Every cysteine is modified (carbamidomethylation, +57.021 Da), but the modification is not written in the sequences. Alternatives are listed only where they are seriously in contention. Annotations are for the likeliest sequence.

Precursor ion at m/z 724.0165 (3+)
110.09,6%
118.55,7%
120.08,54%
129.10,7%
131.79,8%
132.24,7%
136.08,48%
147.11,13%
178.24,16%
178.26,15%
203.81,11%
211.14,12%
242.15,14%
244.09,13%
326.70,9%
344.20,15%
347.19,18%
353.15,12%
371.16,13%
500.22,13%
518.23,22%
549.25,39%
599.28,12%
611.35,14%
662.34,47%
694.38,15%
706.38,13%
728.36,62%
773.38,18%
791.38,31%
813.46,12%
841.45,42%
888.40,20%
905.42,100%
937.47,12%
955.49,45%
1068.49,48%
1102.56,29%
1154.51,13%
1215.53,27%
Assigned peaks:
- y1, 147.11
- y3, 347.19
- y5, 549.25
- y6, 662.34
- y7, 791.38
- y8, 905.42
- y9, 1068.49
- b5, 518.23
- b7, 728.36
- b8, 841.45
- b9, 955.49
- b10, 1102.56
- y1-H2O, 129.10
- y8-NH3, 888.40
- y10-H2O++, 599.28
- b5-H2O, 500.22
- b9-H2O, 937.47
- a8, 813.46
- internal-PL, 211.14
- internal-NE, 244.09
- imm(F), 120.08
- imm(Y), 136.08
Sequences that fit:
* FPGSEPLLNFYNELSDAEK | 0.98
Modified residues: none
Chemical formula: C99H144N22O33
Precursor error: +0.5 ppm
Share of listed intensity explained: 75%
Bond coverage: 11 of 18
Taxon: Caenorhabditis elegans
Residues whose order the peaks leave open: F1-E5, P6-L7, S15-D16, A17-E18

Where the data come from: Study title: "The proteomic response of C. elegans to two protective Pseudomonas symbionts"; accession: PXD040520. This one is from Caenorhabditis elegans. About 1,500 worms per replicate were lysed with SDS/guanidinium buffer, sonicated with glass beads, reduced, alkylated and digested by SP3. Label-free DDA HCD nanoLC-MS/MS used a 2 h gradient on a 50 cm C18 column with an Orbitrap Fusion Lumos. Digestion of the proteins employed trypsin. For these measurements the instrument was Orbitrap Fusion Lumos and fragmentation was done by HCD.